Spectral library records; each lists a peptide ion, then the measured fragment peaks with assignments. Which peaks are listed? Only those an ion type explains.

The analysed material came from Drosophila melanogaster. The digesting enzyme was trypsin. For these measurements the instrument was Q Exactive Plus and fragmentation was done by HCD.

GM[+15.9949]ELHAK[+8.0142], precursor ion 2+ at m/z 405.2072
84.045 7 imm E-H2O
86.097 39 imm L/I
102.055 10 imm E
110.072 21 imm H
137.117 25 y1-H2O
141.066 38 b2-CH4SO
155.127 30 y1
205.064 31 b2
226.164 32 y2
270.109 9 b3-CH4SO
334.107 8 b3
344.698 10 y6-CH4SO^2
363.223 22 y3
373.209 100 precursor-CH4SO^2
376.696 20 y6^2
380.194 6 internal-ELH
451.230 8 internal-ELHA
476.307 22 y4
587.340 11 y5-H2O
605.351 54 y5
Probability: 0.99